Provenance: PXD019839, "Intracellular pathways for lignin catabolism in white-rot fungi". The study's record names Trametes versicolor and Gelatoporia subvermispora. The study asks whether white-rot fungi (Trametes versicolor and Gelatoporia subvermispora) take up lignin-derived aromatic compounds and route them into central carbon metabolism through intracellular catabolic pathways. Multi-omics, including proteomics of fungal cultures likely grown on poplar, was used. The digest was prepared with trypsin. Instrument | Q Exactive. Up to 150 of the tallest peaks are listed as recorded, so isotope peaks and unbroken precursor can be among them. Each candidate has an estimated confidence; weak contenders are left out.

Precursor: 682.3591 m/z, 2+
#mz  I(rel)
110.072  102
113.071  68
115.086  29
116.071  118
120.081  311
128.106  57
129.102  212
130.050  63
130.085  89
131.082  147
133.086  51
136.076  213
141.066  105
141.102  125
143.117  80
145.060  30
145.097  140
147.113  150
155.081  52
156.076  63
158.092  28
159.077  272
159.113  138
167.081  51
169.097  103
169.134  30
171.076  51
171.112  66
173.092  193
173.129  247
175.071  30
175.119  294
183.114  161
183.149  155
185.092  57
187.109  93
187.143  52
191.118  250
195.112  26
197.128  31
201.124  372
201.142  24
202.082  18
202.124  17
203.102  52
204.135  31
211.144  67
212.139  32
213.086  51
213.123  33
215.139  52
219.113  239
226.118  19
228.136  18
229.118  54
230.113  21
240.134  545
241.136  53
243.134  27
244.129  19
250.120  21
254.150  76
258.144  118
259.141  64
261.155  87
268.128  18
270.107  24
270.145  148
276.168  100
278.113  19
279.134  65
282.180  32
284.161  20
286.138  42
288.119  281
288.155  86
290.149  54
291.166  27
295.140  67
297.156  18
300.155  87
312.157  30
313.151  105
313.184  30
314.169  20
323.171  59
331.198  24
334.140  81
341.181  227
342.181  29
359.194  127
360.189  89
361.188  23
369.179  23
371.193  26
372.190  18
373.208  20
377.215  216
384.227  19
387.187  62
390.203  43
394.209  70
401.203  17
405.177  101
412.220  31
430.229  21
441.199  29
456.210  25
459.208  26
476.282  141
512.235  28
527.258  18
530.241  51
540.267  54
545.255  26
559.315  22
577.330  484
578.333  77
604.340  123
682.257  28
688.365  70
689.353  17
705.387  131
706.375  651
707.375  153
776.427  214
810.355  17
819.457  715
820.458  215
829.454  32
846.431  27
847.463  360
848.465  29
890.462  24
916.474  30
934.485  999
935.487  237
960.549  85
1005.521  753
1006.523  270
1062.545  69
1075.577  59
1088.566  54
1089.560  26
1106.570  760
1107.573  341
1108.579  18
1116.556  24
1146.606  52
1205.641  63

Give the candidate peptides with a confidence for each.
{"ASVTADIETVTTR": "confident"}

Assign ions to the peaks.
| m/z | ion |
|---|---|
| 175.119 | y1 |
| 276.168 | y2 |
| 377.215 | y3 |
| 476.282 | y4 |
| 577.330 | y5 |
| 706.375 | y6 |
| 819.457 | y7 |
| 934.485 | y8 |
| 1005.521 | y9 |
| 1106.570 | y10 |
| 1205.641 | y11 |
| 159.077 | b2 |
| 258.144 | b3 |
| 359.194 | b4 |
| 430.229 | b5 |
| 545.255 | b6 |
| 158.092 | y1-17 |
| 259.141 | y2-17 |
| 360.189 | y3-17 |
| 559.315 | y5-18 |
| 688.365 | y6-18 |
| 689.353 | y6-17 |
| 916.474 | y8-18 |
| 141.066 | b2-18 |
| 240.134 | b3-18 |
| 341.181 | b4-18 |
| 412.220 | b5-18 |
| 131.082 | a2 |
| 331.198 | a4 |
| 145.097 | int. TA-28 |
| 155.081 | int. TA-18 |
| 159.113 | int. SV-28 |
| 169.097 | int. SV-18 |
| 173.092 | int. TA |
| 173.129 | int. VT-28 |
| 183.114 | int. VT-18 |
| 185.092 | int. TT-18 |
| 187.109 | int. SV |
| 201.124 | int. VT |
| 203.102 | int. TT |
| 215.139 | int. IE-28 |
| 229.118 | int. DI |
| 243.134 | int. IE |
| 270.107 | int. TAD-18 |
| 270.145 | int. SVT-18 |
| 288.119 | int. TAD |
| 288.155 | int. SVT |
| 300.155 | int. ADI |
| 387.187 | int. VTAD |
| 401.203 | int. TADI |
| 459.208 | int. DIET |
| 241.136 | b3-18 isotope |
| 578.333 | y5 isotope |
| 707.375 | y6 isotope |
| 820.458 | y7 isotope |
| 935.487 | y8 isotope |
| 1006.523 | y9 isotope |
| 1107.573 | y10 isotope |
| 1108.579 | y10 2nd isotope |

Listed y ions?
y1, y2, y3, y4, y5, y6, y7, y8, y9, y10 and y11.

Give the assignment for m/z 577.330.
m/z 577.330 is identified as y5, representing the last 5 residues (TVTTR), charge 1+.